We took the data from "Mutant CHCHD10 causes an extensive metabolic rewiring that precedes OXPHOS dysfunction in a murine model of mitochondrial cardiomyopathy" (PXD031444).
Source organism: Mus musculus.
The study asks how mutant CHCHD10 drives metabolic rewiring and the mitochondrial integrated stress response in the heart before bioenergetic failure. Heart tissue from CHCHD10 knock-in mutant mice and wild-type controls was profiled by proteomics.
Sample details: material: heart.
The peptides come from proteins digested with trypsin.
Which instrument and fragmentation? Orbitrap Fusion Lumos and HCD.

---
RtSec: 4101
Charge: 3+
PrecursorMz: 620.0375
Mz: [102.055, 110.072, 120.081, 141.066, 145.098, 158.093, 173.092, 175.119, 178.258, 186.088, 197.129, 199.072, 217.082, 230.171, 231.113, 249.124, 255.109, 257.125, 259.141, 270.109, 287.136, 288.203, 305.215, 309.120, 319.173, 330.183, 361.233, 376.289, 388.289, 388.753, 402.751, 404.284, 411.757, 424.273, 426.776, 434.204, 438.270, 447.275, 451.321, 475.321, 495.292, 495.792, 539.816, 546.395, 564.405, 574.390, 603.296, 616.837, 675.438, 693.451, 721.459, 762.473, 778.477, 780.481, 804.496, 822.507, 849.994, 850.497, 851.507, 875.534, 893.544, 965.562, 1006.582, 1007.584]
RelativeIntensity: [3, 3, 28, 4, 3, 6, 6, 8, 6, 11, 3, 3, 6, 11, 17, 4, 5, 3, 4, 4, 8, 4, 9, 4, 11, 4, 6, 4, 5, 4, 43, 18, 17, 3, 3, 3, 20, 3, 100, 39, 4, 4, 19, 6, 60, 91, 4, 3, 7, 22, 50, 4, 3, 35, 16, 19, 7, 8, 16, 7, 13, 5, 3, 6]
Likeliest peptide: [+304.2071]-VAVFTANASEIK[+304.2071] (0.99)
Molecular formula: C72[13C]14H142N16[15N]4O24; Calculated monoisotopic mass: 1857.0857 Da; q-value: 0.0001; From protein: Large ribosomal subunit protein uL1m (Mrpl1, Q99N96); Position in protein: 162-173
Peak assignments:
imm E: 102.055
imm F: 120.081
internal-TA-CO: 145.098
internal-AN-CO: 158.093
internal-TA: 173.092
internal-AN: 186.088
internal-SE-H2O: 199.072
internal-SE: 217.082
internal-FT-H2O: 231.113
internal-FT: 249.124
internal-ANA: 257.125
internal-TAN: 287.136
cleaved tag: 305.215
a1: 376.289
b1: 404.284
internal-FTAN: 434.204
y1: 451.321
b2: 475.321
a3: 546.395
y2: 564.405
b3: 574.390
y3-H2O: 675.438
y3: 693.451
b4: 721.459
y4-H2O: 762.473
y4: 780.481
b5-H2O: 804.496
b5: 822.507
b6-H2O: 875.534
b6: 893.544
y6: 965.562
b7: 1007.584